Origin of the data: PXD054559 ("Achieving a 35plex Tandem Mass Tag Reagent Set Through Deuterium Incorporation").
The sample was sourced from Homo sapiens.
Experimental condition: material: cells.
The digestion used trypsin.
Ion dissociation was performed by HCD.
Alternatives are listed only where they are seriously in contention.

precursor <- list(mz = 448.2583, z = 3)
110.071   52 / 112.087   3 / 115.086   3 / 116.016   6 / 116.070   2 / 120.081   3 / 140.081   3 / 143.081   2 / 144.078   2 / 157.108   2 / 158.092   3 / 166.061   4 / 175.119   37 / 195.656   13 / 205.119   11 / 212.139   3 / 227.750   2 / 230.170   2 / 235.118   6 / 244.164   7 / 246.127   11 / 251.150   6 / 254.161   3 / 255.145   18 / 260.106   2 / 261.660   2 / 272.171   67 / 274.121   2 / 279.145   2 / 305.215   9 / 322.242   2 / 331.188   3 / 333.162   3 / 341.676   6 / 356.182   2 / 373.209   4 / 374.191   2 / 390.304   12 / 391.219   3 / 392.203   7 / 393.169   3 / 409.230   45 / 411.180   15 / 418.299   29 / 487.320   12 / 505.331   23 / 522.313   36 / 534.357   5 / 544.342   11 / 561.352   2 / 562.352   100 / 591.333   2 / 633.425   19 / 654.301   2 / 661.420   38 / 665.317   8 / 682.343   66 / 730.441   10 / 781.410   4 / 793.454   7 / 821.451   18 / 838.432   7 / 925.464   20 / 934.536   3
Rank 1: (+304.21)-ISGVC(+57.02)IHPR
Match confidence: 99%
Elemental formula: C52[13C]7H100N16[15N]2O15S
Error: +1.4 ppm
Matched intensity: 89%
Protein: Cyanocobalamin reductase / alkylcobalamin dealkylase (MMACHC, Q9Y4U1)
Residues: 145-153
Organism: Homo sapiens
Observed mass: 1341.753 Da
Order not fixed by the main ion series: none
Marked peaks: 110.07 -> immonium H | 112.09 -> immonium R-17 | 157.11 -> y1-18 | 158.09 -> y1-17 | 175.12 -> y1 | 205.12 -> y3^2+ | 235.12 -> HP internal | 246.13 -> C(+57.02)I-28 internal | 251.15 -> IH internal | 254.16 -> y2-18 | 255.15 -> y2-17 | 260.11 -> VC(+57.02) internal | 261.66 -> y4^2+ | 272.17 -> y2 | 274.12 -> C(+57.02)I internal | 305.22 -> tag ion | 333.16 -> y5-17^2+ | 341.68 -> y5^2+ | 390.30 -> a1 | 391.22 -> y3-18 | 392.20 -> y3-17 | 409.23 -> y3 | 411.18 -> C(+57.02)IH internal | 418.30 -> b1 | 487.32 -> b2-18 | 505.33 -> b2 | 522.31 -> y4 | 534.36 -> a3 | 544.34 -> b3-18 | 562.35 -> b3 | 633.43 -> a4 | 661.42 -> b4 | 665.32 -> y5-17 | 682.34 -> y5 | 781.41 -> y6 | 793.45 -> a5 | 821.45 -> b5 | 838.43 -> y7 | 925.46 -> y8 | 934.54 -> b6